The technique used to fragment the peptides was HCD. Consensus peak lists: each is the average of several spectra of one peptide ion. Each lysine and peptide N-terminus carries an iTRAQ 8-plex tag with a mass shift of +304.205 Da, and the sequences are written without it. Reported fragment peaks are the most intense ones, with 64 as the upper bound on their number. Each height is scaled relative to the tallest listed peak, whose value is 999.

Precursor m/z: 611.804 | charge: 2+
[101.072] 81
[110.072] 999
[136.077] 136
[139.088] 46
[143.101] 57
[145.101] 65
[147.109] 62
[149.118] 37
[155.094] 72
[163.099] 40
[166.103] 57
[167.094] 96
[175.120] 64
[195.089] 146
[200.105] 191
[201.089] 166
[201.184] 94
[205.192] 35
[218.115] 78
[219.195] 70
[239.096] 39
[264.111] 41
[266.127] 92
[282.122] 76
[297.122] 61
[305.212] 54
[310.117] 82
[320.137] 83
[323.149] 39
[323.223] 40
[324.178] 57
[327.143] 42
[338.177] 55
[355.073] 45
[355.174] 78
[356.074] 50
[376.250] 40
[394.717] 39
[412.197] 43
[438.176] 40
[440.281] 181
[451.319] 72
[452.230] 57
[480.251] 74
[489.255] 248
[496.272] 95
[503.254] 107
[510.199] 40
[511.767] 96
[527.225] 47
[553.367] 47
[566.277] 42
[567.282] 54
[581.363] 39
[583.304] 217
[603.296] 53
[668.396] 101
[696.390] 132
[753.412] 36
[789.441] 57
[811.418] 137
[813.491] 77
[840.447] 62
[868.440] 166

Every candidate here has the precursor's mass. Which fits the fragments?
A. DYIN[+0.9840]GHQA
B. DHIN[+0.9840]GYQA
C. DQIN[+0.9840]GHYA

Choose A, DYIN[+0.9840]GHQA. Matched b and y ions stand at 10 for A, 3 for B and 1 for C.

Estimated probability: 99%
Assigned peaks: 101.072 Q immonium, 110.072 H immonium, 136.077 Y immonium, 167.094 int. GH-CO, 195.089 int. GH, 200.105 y2-H2O, 201.089 y2-NH3, 218.115 y2, 266.127 int. HQ, 305.212 intact tag, 310.117 int. N[+0.9840]GH, 323.149 int. GHQ, 355.174 y3, 412.197 y4, 438.176 int. N[+0.9840]GHQ, 503.254 b6(2+), 510.199 y5-NH3, 527.225 y5, 567.282 b7(2+), 583.304 b2, 603.296 precursor-NH3(2+), 668.396 a3, 696.390 b3, 811.418 b4, 840.447 a5, 868.440 b5